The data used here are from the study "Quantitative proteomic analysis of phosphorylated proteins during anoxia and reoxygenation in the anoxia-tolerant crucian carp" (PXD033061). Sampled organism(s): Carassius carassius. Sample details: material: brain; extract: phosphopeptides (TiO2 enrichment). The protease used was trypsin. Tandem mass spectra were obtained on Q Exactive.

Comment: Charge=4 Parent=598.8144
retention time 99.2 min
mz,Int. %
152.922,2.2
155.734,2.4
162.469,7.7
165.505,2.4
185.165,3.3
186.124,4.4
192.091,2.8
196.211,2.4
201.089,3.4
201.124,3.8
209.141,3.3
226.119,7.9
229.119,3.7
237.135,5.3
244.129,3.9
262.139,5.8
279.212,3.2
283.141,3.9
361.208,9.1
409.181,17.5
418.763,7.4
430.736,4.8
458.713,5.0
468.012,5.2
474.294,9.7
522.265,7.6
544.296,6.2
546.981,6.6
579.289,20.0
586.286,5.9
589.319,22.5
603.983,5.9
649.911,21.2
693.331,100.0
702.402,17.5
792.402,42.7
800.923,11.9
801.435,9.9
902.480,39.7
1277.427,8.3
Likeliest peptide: HVGDLGNVIADKDGVAEIDIVDK, probability 0.99
Mods: none
Share of listed intensity explained: 72%
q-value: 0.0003
Neutral mass: 2391.228 Da
Order not fixed by the main ion series: H1-V2, G3-D4, I9-V15, A16-E17, D22-K23
Peak assignments:
693.331 b7
792.402 b8
902.480 y8
589.319 y5
579.289 b6
702.402 y6
409.181 b4
800.923 y15++
474.294 y4
361.208 y3
522.265 b5
262.139 y2
237.135 b2
244.129 y2-H2O
201.124 int. DL-CO
229.119 int. DL
201.089 int. AE
209.141 a2